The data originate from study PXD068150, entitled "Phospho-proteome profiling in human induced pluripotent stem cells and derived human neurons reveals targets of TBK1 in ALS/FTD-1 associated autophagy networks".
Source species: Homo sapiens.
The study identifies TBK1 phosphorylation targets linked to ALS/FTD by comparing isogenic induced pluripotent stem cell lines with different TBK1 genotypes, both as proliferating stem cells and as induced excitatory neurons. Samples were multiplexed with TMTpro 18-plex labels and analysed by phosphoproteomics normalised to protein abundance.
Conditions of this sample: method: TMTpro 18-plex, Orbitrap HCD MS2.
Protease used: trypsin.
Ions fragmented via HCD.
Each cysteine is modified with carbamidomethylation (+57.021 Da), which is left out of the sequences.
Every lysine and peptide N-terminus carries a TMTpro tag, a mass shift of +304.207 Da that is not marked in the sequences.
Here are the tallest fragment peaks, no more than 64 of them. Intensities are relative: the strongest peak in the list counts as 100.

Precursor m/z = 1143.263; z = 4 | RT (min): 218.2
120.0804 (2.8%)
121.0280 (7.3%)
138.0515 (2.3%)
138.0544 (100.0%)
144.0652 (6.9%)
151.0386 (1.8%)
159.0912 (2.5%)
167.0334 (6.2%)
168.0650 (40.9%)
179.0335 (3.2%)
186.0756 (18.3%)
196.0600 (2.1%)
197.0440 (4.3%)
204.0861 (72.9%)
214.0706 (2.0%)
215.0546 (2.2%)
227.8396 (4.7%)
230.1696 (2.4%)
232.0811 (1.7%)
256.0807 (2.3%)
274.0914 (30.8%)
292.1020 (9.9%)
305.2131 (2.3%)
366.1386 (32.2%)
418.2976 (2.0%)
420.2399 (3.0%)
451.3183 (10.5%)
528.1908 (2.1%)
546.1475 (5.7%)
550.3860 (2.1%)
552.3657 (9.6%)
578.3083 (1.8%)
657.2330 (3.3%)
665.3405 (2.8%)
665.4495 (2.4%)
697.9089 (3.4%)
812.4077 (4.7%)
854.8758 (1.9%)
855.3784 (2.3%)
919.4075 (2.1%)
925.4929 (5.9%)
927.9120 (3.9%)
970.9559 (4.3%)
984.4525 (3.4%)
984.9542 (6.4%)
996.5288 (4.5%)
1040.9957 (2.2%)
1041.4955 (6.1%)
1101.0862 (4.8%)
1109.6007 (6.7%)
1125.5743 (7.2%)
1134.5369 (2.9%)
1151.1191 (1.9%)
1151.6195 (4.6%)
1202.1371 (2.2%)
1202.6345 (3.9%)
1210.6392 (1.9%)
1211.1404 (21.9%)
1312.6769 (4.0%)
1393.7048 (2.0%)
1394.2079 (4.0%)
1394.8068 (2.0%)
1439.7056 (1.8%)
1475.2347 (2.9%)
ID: DASSFLAEWQNITK, glycosylated (about 2352 Da of glycan, composition uncertain), probability 90%
Measured neutral mass: 4569.023 Da
Fragment matches: [(138.0544, "ox HexNAc fragment"), (204.0861, "ox HexNAc"), (168.0650, "ox HexNAc-2H2O"), (366.1386, "ox HexHexNAc"), (274.0914, "ox NeuAc-H2O"), (1211.1404, "Y1^2"), (186.0756, "ox HexNAc-H2O"), (451.3183, "y1"), (292.1020, "ox NeuAc"), (552.3657, "y2"), (1125.5743, "b8"), (144.0652, "ox HexNAc fragment"), (1109.6007, "Y0^2"), (925.4929, "b6"), (812.4077, "b5"), (996.5288, "b7"), (1394.2079, "Y3^2 isotope"), (1312.6769, "Y2^2"), (657.2330, "ox HexHexNAcNeuAc"), (420.2399, "b1"), (120.0804, "imm F"), (665.3405, "b4"), (159.0912, "imm W"), (665.4495, "y3"), (305.2131, "whole tag"), (528.1908, "ox Hex2HexNAc"), (1393.7048, "Y3^2"), (1439.7056, "b10"), (578.3083, "b3")]